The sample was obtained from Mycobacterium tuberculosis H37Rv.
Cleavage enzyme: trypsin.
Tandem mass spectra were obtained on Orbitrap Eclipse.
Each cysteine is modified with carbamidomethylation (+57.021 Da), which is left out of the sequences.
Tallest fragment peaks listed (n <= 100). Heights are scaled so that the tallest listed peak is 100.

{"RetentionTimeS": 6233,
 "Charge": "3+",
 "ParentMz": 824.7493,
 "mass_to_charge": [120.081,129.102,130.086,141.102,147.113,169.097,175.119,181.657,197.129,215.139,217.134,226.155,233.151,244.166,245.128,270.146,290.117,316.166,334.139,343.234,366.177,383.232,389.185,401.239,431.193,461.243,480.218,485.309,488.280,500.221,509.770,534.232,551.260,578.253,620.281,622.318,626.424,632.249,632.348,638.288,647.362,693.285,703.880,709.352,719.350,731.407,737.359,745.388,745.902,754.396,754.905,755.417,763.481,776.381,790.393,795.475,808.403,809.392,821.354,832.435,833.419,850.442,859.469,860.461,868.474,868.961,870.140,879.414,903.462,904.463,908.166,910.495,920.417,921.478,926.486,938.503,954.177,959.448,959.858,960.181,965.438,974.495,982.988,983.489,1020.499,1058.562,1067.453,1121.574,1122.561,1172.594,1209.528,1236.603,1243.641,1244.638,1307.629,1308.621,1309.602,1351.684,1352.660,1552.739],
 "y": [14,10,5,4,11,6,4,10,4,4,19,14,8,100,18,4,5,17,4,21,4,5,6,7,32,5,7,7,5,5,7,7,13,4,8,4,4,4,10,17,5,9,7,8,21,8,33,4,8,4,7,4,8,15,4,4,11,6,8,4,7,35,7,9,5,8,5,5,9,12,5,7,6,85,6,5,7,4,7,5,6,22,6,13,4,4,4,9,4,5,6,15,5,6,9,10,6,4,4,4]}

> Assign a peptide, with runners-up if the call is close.
* LDHNASVLAPFADFDQVM(ox)AAVPK 99%

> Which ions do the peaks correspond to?
120.081 -> F immonium | 129.102 -> y1-H2O | 130.086 -> y1-NH3 | 141.102 -> int. AP-CO | 147.113 -> y1 | 169.097 -> int. AP | 197.129 -> int. VP | 217.134 -> int. PF-CO | 226.155 -> y2-H2O | 244.166 -> y2 | 245.128 -> int. PF | 290.117 -> int. M(ox)AA | 316.166 -> int. APF | 334.139 -> int. FAD | 343.234 -> y3 | 366.177 -> b3 | 389.185 -> int. VM(ox)AA | 431.193 -> int. PFAD | 461.243 -> b9++ | 480.218 -> b4 | 485.309 -> y5 | 509.770 -> b10++ | 534.232 -> b5-NH3 | 551.260 -> b5 | 620.281 -> b6-H2O | 632.348 -> y6 | 638.288 -> b6 | 693.285 -> int. PFADFD | 719.350 -> b7-H2O | 731.407 -> y7 | 737.359 -> b7 | 776.381 -> y14++ | 795.475 -> y8-CH4SO | 832.435 -> b8-H2O | 833.419 -> b8-NH3 | 850.442 -> b8 | 859.469 -> y8 | 903.462 -> b9-H2O | 910.495 -> y9-CH4SO | 921.478 -> b9 | 974.495 -> y9 | 1121.574 -> y10 | 1122.561 -> y21++ | 1172.594 -> y11-CH4SO | 1236.603 -> y11 | 1307.629 -> y12

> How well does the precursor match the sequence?
The mass error is +4.3 ppm, as the calculated m/z is 824.7458.

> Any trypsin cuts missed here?
No missed cleavages.

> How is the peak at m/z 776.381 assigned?
That's y14++ at m/z 776.381, in other words the last 14 residues (PFADFDQVMAAVPK), charge 2+.

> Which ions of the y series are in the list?
y1, y2, y3, y5, y6, y7, y8, y9, y10, y11, y12, y14 and y21.